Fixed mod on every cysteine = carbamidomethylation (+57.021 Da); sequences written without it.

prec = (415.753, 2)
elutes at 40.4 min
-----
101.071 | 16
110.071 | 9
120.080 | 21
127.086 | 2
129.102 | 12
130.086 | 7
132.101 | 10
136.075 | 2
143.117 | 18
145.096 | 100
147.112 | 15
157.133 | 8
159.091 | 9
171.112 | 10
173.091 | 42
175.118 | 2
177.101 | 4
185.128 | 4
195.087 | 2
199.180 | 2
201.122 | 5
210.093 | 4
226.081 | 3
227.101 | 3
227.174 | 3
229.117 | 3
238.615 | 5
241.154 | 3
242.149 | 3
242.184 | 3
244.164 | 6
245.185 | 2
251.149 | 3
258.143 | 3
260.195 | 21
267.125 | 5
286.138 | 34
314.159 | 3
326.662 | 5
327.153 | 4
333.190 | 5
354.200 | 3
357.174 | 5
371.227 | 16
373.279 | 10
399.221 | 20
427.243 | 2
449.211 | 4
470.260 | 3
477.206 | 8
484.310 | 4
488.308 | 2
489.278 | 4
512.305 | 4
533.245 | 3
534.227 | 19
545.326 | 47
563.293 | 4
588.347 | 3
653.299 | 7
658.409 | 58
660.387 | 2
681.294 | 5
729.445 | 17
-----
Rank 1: TAIGDILK
P(correct): 99%
Chemical formula: C37H67N9O12
Theoretical neutral mass: 829.4909 Da
Explained intensity: 67%
Bond coverage: 7 of 7
Neutral mass: 829.491 Da
Ions assigned:
-----
101.071 | 16 [unassigned]
110.071 | 9 [unassigned]
120.080 | 21 [unassigned]
127.086 | 2 [unassigned]
129.102 | 12 [y1-18]
130.086 | 7 [y1-17]
132.101 | 10 [unassigned]
136.075 | 2 [unassigned]
143.117 | 18 [internal IG-28]
145.096 | 100 [a2]
147.112 | 15 [y1]
157.133 | 8 [internal AI-28]
159.091 | 9 [unassigned]
171.112 | 10 [internal IG]
173.091 | 42 [b2]
175.118 | 2 [unassigned]
177.101 | 4 [unassigned]
185.128 | 4 [internal AI]
195.087 | 2 [unassigned]
199.180 | 2 [internal IL-28]
201.122 | 5 [internal DI-28]
210.093 | 4 [unassigned]
226.081 | 3 [unassigned]
227.101 | 3 [unassigned]
227.174 | 3 [internal IL]
229.117 | 3 [internal DI]
238.615 | 5 [unassigned]
241.154 | 3 [unassigned]
242.149 | 3 [internal AIG]
242.184 | 3 [y2-18]
244.164 | 6 [unassigned]
245.185 | 2 [unassigned]
251.149 | 3 [unassigned]
258.143 | 3 [unassigned]
260.195 | 21 [y2]
267.125 | 5 [unassigned]
286.138 | 34 [internal IGD]
314.159 | 3 [unassigned]
326.662 | 5 [unassigned]
327.153 | 4 [unassigned]
333.190 | 5 [unassigned]
354.200 | 3 [unassigned]
357.174 | 5 [internal AIGD]
371.227 | 16 [unassigned]
373.279 | 10 [y3]
399.221 | 20 [internal IGDI]
427.243 | 2 [unassigned]
449.211 | 4 [unassigned]
470.260 | 3 [unassigned]
477.206 | 8 [unassigned]
484.310 | 4 [unassigned]
488.308 | 2 [y4]
489.278 | 4 [unassigned]
512.305 | 4 [unassigned]
533.245 | 3 [unassigned]
534.227 | 19 [unassigned]
545.326 | 47 [y5]
563.293 | 4 [unassigned]
588.347 | 3 [unassigned]
653.299 | 7 [unassigned]
658.409 | 58 [y6]
660.387 | 2 [unassigned]
681.294 | 5 [unassigned]
729.445 | 17 [y7]
-----

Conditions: Biological source: Actinia fragacea. The sample: extract: SDT buffer protein extract, trypsin digest. Protein digestion was performed with trypsin. Spectra were acquired on Q Exactive HF.